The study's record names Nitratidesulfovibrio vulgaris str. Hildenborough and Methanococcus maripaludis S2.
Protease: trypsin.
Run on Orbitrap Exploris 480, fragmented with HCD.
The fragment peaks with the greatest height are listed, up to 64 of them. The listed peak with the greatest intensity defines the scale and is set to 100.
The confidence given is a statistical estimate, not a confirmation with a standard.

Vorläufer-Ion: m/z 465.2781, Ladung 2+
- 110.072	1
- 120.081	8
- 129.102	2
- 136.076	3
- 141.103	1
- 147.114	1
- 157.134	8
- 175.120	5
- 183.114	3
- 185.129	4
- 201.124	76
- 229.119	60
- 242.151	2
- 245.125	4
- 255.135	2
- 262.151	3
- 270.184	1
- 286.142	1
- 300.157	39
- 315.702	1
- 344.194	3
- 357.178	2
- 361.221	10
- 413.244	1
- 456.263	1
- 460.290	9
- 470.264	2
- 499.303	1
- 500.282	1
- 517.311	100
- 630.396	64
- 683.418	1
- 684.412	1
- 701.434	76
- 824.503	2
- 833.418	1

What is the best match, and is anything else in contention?
DLALGVVSR, confident, 99%

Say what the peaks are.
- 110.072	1 ?
- 120.081	8 ?
- 129.102	2 ?
- 136.076	3 ?
- 141.103	1 ?
- 147.114	1 ?
- 157.134	8 internal LA-CO
- 175.120	5 y1
- 183.114	3 ?
- 185.129	4 internal LA
- 201.124	76 a2
- 229.119	60 b2
- 242.151	2 internal ALG
- 245.125	4 y2-NH3
- 255.135	2 ?
- 262.151	3 y2
- 270.184	1 internal LGV
- 286.142	1 ?
- 300.157	39 b3
- 315.702	1 y6^2
- 344.194	3 y3-NH3
- 357.178	2 ?
- 361.221	10 y3
- 413.244	1 b4
- 456.263	1 ?
- 460.290	9 y4
- 470.264	2 b5
- 499.303	1 y5-H2O
- 500.282	1 y5-NH3
- 517.311	100 y5
- 630.396	64 y6
- 683.418	1 y7-H2O
- 684.412	1 y7-NH3
- 701.434	76 y7
- 824.503	2 ?
- 833.418	1 ?